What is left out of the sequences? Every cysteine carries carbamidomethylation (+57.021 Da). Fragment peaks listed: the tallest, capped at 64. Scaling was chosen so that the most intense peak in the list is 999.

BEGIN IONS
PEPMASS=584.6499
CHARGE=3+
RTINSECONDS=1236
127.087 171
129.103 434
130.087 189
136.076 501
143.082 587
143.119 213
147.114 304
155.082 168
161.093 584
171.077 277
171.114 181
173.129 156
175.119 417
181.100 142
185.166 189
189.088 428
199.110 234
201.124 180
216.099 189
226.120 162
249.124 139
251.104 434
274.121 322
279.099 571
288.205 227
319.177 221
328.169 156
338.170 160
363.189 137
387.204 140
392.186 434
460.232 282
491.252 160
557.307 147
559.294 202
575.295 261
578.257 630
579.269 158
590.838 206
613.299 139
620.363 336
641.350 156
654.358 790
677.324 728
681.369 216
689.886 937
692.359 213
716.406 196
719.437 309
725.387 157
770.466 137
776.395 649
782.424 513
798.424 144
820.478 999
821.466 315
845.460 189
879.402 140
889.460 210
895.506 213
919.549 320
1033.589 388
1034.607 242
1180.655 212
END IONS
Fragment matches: {"147.114": "y1 +K", "363.189": "y3 +TD", "620.363": "y5 +TK(+28.03)", "719.437": "y6 +V", "820.478": "y7 +T", "919.549": "y8 +V", "1033.589": "y9 +N", "1180.655": "y10 +F", "590.838": "y10²⁺", "641.350": "y11²⁺ +T", "689.886": "y12²⁺ +P", "782.424": "y15²⁺ +GGA", "189.088": "b2 +ST", "129.103": "y1-H2O", "130.087": "y1-NH3", "681.369": "y12-NH3²⁺", "716.406": "y13-H2O²⁺", "171.077": "b2-H2O", "161.093": "a2", "216.099": "int TGG", "226.120": "int GAP"}
Best match: STGGAPTFNVTVTK(+28.03)TDK
Estimated confidence: 0.85
Other candidates: -
Calculated monoisotopic mass: 1750.9101 Da; Error: +10.1 ppm; Share of listed intensity explained: 38%; Bond coverage: 11 of 16; Source protein: Profilin-1 (PFN1, P07737); Position in protein: 92-108; Neutral mass: 1750.928 Da

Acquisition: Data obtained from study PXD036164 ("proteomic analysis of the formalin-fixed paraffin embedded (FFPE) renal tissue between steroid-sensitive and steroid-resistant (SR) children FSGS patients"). Sampled organism(s): Homo sapiens. The peptides come from proteins digested with trypsin. Fragmentation by HCD; spectra measured on Q Exactive HF.